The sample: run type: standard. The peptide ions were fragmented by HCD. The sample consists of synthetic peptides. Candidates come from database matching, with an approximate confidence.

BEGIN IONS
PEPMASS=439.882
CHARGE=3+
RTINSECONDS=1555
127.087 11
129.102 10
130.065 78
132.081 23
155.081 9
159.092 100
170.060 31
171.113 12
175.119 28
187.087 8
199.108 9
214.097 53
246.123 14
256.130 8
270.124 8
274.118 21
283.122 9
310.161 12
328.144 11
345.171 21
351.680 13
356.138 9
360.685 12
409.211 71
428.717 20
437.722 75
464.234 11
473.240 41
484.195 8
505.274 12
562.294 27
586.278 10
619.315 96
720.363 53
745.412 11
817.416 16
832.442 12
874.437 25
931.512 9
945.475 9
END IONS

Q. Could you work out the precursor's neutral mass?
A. Using (m/z − 1.00728) × 3, the mass is 1316.624 Da.

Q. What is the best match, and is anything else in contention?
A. WWAGPTGGSKDR (firm)

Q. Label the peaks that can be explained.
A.
Imm-W	159.092
y6	619.315
y9++	437.722
y8++	409.211
y7	720.363
y10++	473.240
y1	175.119
y5	562.294
y9	874.437
a2	345.171
y9-H2O++	428.717
y8	817.416
y7-H2O++	351.680
y7++	360.685
internal PT-CO	171.113
y6++	310.161
y4	505.274
y10-H2O++	464.234
internal GP-CO	127.087
y10	945.475
internal GP	155.081
internal PT	199.108
internal GPT	256.130

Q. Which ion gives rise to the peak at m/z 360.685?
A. The m/z 360.685 peak is y7++, meaning the last 7 residues (TGGSKDR), charge 2+.

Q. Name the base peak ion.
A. The signal at m/z 159.092 is annotated Imm-W: the immonium ion of tryptophan.